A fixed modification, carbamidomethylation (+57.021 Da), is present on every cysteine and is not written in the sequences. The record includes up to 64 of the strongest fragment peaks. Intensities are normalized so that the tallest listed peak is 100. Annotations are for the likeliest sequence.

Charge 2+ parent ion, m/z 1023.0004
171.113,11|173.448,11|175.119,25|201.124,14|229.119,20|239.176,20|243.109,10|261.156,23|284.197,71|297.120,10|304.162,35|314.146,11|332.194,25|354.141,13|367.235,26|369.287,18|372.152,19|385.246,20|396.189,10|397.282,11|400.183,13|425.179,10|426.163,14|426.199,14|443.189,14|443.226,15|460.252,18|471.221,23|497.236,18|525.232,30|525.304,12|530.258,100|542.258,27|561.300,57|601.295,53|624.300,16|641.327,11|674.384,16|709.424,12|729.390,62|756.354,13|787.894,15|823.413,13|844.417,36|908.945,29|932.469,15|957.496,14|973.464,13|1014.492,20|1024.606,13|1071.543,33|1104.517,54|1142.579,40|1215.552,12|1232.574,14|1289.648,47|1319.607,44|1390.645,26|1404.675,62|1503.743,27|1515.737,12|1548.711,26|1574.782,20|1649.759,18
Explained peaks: none
Best match: none found

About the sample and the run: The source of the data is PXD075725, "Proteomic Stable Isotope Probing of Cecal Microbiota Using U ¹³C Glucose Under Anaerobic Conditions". The sample: organism: mouse cecal microbiota; treatment: 100% U-13C glucose labelling; medium: deoxygenated M9 medium with 0.3 g/L sodium thioglycolate; setting: anaerobic incubation. Digestion: trypsin. The instrument was Orbitrap Fusion Lumos, and the fragmentation method was HCD.